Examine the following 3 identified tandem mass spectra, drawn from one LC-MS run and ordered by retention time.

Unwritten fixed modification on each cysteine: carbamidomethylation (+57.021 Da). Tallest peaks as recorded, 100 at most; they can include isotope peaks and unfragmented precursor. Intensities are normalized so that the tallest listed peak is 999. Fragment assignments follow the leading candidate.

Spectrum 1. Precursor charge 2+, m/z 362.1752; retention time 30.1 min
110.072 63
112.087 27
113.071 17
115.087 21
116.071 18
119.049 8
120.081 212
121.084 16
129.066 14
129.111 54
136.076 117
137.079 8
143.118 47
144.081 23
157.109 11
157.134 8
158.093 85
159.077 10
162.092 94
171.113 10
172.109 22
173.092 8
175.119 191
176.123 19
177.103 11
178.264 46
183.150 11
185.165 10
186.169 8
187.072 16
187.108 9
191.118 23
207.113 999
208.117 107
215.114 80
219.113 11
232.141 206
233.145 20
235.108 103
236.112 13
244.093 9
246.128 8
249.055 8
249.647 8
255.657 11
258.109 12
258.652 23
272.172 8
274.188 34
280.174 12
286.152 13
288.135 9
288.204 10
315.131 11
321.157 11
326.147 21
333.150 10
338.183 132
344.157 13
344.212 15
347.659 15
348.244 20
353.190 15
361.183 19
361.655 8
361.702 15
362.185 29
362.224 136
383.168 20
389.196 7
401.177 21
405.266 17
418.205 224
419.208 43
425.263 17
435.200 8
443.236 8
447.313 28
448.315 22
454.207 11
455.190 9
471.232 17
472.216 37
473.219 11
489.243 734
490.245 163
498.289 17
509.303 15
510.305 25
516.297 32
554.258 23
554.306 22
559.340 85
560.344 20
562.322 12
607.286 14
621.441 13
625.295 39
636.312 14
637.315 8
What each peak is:
207.113	a2
489.243	y5
418.205	y4
120.081	immonium F
232.141	y2
175.119	y1
490.245	y5 isotope
208.117	a2 isotope
235.108	b2
158.093	y1-NH3
215.114	y2-NH3
419.208	y4 isotope
472.216	y5-NH3
112.087	immonium R-NH3
191.118	internal FA-CO
401.177	y4-NH3
233.145	y2 isotope
176.123	y1 isotope
471.232	y5-H2O
187.072	internal GE
121.084	immonium F isotope
129.066	internal AG
636.312	y6
236.112	b2 isotope
344.157	y3-NH3
258.109	internal AGE
315.131	internal AGEG
473.219	y5-NH3 isotope
157.109	y1-H2O
219.113	internal FA
159.077	internal GE-CO
244.093	internal GEG
288.135	b3-H2O
637.315	y6 isotope
Best match: SFAGEGR (0.95)
Mods: none
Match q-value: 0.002
Species: Rhizobium etli
Residues the ladder does not order: G4-E5

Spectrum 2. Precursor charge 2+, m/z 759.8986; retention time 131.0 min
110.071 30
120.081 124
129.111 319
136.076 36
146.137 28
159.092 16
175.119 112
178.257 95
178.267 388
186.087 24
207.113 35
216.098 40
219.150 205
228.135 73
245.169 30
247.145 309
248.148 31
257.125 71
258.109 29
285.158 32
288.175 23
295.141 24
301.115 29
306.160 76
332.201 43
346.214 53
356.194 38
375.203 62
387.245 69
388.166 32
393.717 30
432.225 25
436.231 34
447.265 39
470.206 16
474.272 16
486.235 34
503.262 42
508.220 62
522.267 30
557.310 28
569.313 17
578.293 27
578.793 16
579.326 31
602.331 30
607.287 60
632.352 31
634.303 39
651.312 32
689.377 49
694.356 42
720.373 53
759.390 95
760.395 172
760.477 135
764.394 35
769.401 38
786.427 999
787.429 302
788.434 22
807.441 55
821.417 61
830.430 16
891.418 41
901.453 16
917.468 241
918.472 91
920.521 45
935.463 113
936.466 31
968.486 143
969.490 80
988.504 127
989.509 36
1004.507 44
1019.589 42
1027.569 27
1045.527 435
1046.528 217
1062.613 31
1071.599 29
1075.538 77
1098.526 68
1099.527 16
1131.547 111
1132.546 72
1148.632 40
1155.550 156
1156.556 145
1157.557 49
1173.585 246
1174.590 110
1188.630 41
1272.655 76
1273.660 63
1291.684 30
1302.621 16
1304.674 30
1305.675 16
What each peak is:
786.427	y7
1045.527	y10
247.145	b2
787.429	y7 isotope
1173.585	y11
917.468	y8
1046.528	y10 isotope
219.150	a2
988.504	y9
120.081	immonium F
175.119	y1
1174.590	y11 isotope
918.472	y8 isotope
1272.655	y12
228.135	internal VQ
257.125	internal QGA
1273.660	y12 isotope
375.203	internal FVQ
346.214	b3
689.377	y6
769.401	y7-NH3
356.194	internal VQGA
989.509	y9 isotope
436.231	y3
388.166	internal QGAM
285.158	internal VQG
632.352	y5
248.148	b2 isotope
602.331	b6
393.717	y7 2+
432.225	internal FVQG
186.087	internal QG
788.434	y7 2nd isotope
474.272	b4
830.430	b8
Best match: VFVQGAMPGPVNFR (0.99)
Mods: none
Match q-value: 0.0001
Species: Rhizobium etli
Residues the ladder does not order: V1-F2, P10-V11, N12-F13

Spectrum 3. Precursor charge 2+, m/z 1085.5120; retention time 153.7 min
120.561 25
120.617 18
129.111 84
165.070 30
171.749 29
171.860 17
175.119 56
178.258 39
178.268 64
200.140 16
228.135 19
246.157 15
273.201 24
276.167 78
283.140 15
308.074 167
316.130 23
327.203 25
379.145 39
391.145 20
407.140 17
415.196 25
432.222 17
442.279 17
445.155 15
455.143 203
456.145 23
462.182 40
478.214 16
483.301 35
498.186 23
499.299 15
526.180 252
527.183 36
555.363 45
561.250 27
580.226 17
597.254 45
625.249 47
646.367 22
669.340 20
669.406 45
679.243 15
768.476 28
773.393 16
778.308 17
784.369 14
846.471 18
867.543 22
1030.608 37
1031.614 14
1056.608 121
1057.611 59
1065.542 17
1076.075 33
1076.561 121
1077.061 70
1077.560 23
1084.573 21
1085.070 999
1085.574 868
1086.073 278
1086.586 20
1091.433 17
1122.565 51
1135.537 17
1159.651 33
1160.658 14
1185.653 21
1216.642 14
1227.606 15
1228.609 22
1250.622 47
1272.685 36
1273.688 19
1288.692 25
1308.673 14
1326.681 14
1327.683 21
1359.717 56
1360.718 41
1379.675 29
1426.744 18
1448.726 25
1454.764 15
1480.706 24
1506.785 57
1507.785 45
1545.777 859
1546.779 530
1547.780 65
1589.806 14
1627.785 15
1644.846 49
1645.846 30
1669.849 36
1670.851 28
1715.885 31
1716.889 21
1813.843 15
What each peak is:
1545.777	y13
1546.779	y13 isotope
526.180	b4
455.143	b3
308.074	b2
1547.780	y13 2nd isotope
175.119	y1
1644.846	y14
625.249	b5
597.254	a5
555.363	y5
669.406	y6
462.182	b4-CH4SO
379.145	internal CFA
1030.608	y9
527.183	b4 isotope
1159.651	y10
1715.885	y15
1645.846	y14 isotope
768.476	y7
561.250	b5-CH4SO
1288.692	y11
1448.726	y12
498.186	a4
456.145	b3 isotope
867.543	y8
1716.889	y15 isotope
391.145	b3-CH4SO
778.308	internal PCEEYV
773.393	y13 2+
478.214	internal CFAV
246.157	y2
679.243	internal PCEEY
1160.658	y10 isotope
1031.614	y9 isotope
Best match: M[+15.9949]CFAVPCEEYVVNPVLAR (0.99)
Mods: oxidation on M1
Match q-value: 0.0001
Species: Rhizobium etli
Residues the ladder does not order: M1-C2, P14-L16

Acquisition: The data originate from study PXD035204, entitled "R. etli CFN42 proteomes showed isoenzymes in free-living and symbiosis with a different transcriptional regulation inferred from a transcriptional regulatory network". Sample origin: Rhizobium etli CFN 42. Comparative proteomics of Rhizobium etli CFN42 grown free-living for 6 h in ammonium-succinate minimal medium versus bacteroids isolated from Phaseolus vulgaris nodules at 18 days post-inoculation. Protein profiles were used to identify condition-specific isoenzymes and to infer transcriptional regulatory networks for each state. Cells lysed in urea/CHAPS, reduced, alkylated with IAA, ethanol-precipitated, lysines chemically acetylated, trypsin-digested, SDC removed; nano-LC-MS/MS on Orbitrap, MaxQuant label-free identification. enzyme=trypsin. Fragment spectra were generated by HCD and measured on LTQ.